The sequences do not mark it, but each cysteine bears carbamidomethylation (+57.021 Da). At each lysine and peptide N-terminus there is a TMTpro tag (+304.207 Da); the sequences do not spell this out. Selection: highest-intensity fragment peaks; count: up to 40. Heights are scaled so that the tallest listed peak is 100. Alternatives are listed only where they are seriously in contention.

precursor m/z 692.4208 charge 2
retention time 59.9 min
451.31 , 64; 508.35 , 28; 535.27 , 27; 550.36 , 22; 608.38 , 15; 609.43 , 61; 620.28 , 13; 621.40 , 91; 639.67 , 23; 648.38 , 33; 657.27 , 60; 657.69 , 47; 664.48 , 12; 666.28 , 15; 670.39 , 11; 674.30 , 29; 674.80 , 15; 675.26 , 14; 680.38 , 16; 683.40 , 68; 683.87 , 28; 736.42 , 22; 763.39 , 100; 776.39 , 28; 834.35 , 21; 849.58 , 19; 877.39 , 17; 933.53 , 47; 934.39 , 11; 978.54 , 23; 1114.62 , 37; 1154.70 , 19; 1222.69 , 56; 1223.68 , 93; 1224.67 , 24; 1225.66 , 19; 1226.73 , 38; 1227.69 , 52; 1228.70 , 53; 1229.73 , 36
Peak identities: 451.31 is y1 +K; 550.36 is y2 +V; 621.40 is y3 +A; 736.42 is y4 +D; 849.58 is y5 +L; 978.54 is y6 +E; 535.27 is b2 +TE; 648.38 is b3 +L; 763.39 is b4 +D; 834.35 is b5 +A; 933.53 is b6 +V; 620.28 is a3; 683.40 is precursor-H2O++; 934.39 is b6 isotope
Possible sequences:
* TELDAVK | 99%
Modifications: only the fixed ones
Chemical formula: C49[13C]14H108N10[15N]4O19
Precursor error: +0.3 ppm
Backbone bonds with an ion: 6 of 6
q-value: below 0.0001
Protein's organism: Streptomyces formicae
Order not shown by the fragments: none

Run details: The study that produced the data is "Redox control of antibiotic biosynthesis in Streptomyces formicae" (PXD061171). Organism(s): Streptomyces formicae. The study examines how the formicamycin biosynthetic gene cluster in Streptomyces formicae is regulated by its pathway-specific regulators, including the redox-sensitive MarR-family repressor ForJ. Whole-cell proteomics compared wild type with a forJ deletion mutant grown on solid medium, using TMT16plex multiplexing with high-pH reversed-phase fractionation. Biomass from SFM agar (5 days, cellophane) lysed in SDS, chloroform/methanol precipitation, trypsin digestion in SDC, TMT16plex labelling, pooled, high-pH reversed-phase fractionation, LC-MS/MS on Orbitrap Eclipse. Recorded for this sample: material: whole-cell biomass; medium: SFM agar; time: 5 days growth. Cleavage enzyme: trypsin. Fragmentation by CID; spectra measured on Orbitrap Eclipse. Fragment masses are of low resolution, good to about 0.5 m/z.